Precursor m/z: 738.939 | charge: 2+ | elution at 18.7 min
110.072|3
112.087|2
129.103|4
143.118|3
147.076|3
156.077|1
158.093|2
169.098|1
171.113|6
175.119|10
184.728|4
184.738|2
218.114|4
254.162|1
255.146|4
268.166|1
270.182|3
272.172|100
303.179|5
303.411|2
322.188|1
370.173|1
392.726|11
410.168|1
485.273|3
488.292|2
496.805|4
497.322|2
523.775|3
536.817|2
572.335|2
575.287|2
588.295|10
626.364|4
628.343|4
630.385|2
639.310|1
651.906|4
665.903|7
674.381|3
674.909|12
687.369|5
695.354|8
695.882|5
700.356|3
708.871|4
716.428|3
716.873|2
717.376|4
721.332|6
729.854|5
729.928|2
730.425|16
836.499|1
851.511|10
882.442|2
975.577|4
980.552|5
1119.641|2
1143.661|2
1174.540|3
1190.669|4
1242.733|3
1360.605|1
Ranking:
  VAVAREPIRPAVAQ (confident)
Mods: none
Cleavages seen: 8 of 13
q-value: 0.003
Measured neutral mass: 1475.863 Da
Order taken from the database: V1-A2, A4-R5, P7-I8, P10-V12
Fragment annotation: 147.08 -> y1+ +Q, 218.11 -> y2+ +A, 485.27 -> y5+ +PAV, 851.51 -> y8+ +PIR, 980.55 -> y9+ +E, 171.11 -> b2+ +VA, 270.18 -> b3+ +V, 497.32 -> b5+ +AR, 626.36 -> b6+ +E, 836.50 -> b8+ +PI, 496.81 -> b9++ +R, 630.39 -> b12++ +PAV, 665.90 -> b13++ +A, 1190.67 -> y11-NH3+, 975.58 -> b9-NH3+, 488.29 -> b9-NH3++, 536.82 -> b10-NH3++, 1143.66 -> b11-NH3+, 572.34 -> b11-NH3++, 1242.73 -> b12-NH3+, 143.12 -> a2+, 729.93 -> parent-H2O++, 730.43 -> parent-NH3++, 268.17 -> internal-PAV, 112.09 -> immonium R-NH3

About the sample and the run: Taxonomy: Candidatus Nitrospira inopinata. The digesting enzyme was trypsin. Instrument used: Q Exactive HF. Fragmentation used: HCD.